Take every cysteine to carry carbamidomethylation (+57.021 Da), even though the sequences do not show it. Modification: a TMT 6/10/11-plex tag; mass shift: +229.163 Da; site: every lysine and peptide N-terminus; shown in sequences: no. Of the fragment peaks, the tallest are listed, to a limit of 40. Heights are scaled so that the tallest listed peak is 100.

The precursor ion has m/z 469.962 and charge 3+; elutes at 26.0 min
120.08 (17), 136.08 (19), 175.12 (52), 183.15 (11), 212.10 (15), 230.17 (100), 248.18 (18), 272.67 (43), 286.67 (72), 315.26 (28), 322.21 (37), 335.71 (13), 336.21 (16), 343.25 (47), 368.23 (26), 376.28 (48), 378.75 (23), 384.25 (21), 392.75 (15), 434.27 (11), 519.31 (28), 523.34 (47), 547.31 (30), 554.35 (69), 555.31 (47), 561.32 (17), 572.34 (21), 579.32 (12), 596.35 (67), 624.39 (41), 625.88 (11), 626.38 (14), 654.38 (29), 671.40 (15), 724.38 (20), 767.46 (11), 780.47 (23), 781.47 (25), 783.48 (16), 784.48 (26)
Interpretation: RGEVLTFK
Conf.: 0.99
Intensity explained: 43%
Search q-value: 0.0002
Measured neutral mass: 1406.864 Da
Annotation:
* 120.08 = immonium F
* 230.17 = whole tag
* 286.67 = b3 2+
* 336.21 = b4 2+
* 376.28 = y1
* 392.75 = b5 2+
* 434.27 = b6-H2O 2+
* 523.34 = y2
* 555.31 = b3-NH3
* 572.34 = b3
* 624.39 = y3
* 654.38 = b4-NH3
* 671.40 = b4
* 767.46 = b5-NH3
* 784.48 = b5

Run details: In terms of species, the sample is from Rattus norvegicus. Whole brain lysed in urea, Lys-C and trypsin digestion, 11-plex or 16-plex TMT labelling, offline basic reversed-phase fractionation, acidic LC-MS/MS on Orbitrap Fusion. Conditions of this sample: material: whole brain. Peptides were generated by digestion with trypsin. How were the spectra acquired? On Orbitrap Fusion, using HCD.